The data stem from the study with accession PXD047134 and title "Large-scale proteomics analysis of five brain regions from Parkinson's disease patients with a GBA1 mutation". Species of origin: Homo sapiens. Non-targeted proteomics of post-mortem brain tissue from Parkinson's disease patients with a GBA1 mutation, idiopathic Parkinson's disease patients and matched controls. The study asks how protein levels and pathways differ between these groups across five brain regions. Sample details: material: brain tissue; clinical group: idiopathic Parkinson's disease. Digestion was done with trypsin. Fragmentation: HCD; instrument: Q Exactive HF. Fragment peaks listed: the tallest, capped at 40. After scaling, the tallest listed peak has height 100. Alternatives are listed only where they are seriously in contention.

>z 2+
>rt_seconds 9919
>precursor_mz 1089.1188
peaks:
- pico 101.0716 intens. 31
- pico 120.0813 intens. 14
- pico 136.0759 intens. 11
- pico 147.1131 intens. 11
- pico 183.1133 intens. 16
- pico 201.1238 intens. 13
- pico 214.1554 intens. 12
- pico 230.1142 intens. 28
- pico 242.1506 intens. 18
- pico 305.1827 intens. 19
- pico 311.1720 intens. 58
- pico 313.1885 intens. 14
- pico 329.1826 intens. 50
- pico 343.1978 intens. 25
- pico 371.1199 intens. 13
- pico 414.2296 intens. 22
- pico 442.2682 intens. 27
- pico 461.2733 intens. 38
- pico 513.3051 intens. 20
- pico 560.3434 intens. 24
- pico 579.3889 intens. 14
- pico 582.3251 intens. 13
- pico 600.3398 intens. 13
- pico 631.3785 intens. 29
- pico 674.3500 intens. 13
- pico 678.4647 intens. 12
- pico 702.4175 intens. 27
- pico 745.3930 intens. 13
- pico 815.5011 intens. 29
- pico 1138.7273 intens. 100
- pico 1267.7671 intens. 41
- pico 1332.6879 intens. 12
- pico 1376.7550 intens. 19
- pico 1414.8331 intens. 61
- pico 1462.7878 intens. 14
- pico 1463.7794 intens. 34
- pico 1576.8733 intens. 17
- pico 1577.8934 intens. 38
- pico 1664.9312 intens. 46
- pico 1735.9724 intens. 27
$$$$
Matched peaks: 147.1131 is y(1), 305.1827 is y(3), 461.2733 is y(5), 560.3434 is y(6), 631.3785 is y(7), 702.4175 is y(8), 815.5011 is y(9), 1138.7273 is y(12), 1267.7671 is y(13), 1414.8331 is y(14), 1577.8934 is y(15), 1664.9312 is y(16), 1735.9724 is y(17), 201.1238 is b(2), 329.1826 is b(3), 442.2682 is b(4), 513.3051 is b(5), 600.3398 is b(6), 183.1133 is b(2)-H2O, 311.1720 is b(3)-H2O, 582.3251 is b(6)-H2O, 745.3930 is b(7)-H2O, 214.1554 is internal QL-CO, 230.1142 is internal TQ, 242.1506 is internal QL, 313.1885 is internal QLA, 343.1978 is internal TQL, 579.3889 is internal PLILAA, 101.0716 is immonium Q, 120.0813 is immonium F, 136.0759 is immonium Y
Best match: VTQLASYFEPLILAAVGVASK (99%)
Theoretical neutral mass: 2176.2144 Da
Precursor error: +4.0 ppm
Intensity explained: 85%
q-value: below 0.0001
Source protein: Talin-2 (TLN2, Q9Y4G6)
Position in protein: 1733-1753
Species: Homo sapiens
Neutral mass: 2176.223 Da